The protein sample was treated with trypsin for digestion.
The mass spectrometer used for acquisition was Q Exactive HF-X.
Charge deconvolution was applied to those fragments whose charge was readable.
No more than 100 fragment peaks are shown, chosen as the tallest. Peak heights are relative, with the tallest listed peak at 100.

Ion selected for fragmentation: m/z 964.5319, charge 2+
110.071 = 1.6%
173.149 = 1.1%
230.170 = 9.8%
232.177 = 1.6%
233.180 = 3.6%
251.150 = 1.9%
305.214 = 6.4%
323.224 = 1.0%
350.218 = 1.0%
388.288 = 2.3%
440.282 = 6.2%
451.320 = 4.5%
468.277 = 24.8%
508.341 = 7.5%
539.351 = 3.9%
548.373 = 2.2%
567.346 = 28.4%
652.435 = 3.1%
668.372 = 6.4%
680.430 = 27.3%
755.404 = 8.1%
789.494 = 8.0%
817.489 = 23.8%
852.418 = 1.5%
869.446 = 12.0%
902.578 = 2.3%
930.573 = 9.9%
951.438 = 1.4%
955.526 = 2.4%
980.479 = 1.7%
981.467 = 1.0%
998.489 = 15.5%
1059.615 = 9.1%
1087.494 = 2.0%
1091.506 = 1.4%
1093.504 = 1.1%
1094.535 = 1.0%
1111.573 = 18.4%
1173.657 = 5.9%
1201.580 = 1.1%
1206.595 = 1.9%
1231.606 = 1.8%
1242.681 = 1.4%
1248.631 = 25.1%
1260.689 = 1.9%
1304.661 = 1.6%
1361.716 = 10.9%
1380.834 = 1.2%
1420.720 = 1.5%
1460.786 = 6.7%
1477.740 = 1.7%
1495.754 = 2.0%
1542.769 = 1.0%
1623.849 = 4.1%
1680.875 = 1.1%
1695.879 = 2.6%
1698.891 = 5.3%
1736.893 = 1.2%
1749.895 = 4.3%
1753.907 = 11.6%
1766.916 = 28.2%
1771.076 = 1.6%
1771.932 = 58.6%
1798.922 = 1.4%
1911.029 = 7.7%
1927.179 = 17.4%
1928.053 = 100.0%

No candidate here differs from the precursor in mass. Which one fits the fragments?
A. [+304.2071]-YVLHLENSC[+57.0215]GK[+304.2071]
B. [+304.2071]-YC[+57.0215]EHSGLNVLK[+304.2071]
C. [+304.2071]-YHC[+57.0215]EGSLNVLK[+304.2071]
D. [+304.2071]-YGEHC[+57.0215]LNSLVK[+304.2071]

Answer: A

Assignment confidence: 0.99
Labelled peaks: 110.071 H immonium, 251.150 internal LH, 305.214 cleaved tag, 350.218 internal VLH, 440.282 a1, 451.320 y1, 468.277 b1, 508.341 y2, 539.351 a2, 567.346 b2, 652.435 a3, 668.372 y3, 680.430 b3, 755.404 y4, 789.494 a4, 817.489 b4, 852.418 y5-17, 869.446 y5, 902.578 a5, 930.573 b5, 955.526 prec-18^2, 980.479 y6-18, 981.467 y6-17, 998.489 y6, 1059.615 b6, 1111.573 y7, 1173.657 b7, 1231.606 y8-17, 1242.681 b8-18, 1248.631 y8, 1260.689 b8, 1361.716 y9, 1420.720 b9, 1460.786 y10, 1477.740 b10, 1928.053 prec